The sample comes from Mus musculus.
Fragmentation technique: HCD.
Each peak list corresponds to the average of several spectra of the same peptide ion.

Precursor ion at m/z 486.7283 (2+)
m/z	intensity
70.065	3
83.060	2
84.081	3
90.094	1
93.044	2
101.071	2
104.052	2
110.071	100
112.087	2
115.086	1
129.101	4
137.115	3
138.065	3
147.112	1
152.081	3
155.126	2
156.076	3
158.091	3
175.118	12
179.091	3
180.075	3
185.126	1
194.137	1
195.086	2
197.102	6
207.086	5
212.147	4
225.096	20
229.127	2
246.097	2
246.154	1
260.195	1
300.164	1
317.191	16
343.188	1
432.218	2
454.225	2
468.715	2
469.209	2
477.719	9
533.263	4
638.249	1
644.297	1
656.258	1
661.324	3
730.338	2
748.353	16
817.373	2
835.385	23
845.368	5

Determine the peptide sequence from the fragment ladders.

Precursor m/z 486.7283 at 2+ works out to 971.442 Da neutral mass.

y ladder from the C-terminus, baseline water + proton = 19.018:
y1 175.118: +156.100 = R
y2 246.154: +71.036 = A
y3 317.191: +71.037 = A
y4 432.218: +115.027 = D
y5 533.263: +101.045 = T
y6 661.324: +128.061 = Q
y7 748.353: +87.029 = S
y8 835.385: +87.032 = S
MH+ minus the last y ion: 137.06 = H

b series (read from the N-terminus; start 1.007, a proton):
b2 225.096: +224.089 = maybe H + S; order not shown
b ion 656.258: +431.162 = a gap of unknown composition
(MH+ - H2O) less the final b ion: 298.18 = a gap of unknown composition

Matched to HSSQTDAAR, 971.442 Da calc.

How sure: very high, 99%
Matched peaks:
ion	m/z
Imm-Q	101.071
Imm-H	110.071
Imm-R-NH3	112.087
y1-NH3	158.091
y1	175.118
a2	197.102
b2-H2O	207.086
b2	225.096
y2-NH3	229.127
y2	246.154
y3-NH3	300.164
y3	317.191
y4	432.218
p-H2O^2	477.719
y5	533.263
b6-H2O	638.249
y6-NH3	644.297
b6	656.258
y6	661.324
y7-H2O	730.338
y7	748.353
y8-H2O	817.373
y8	835.385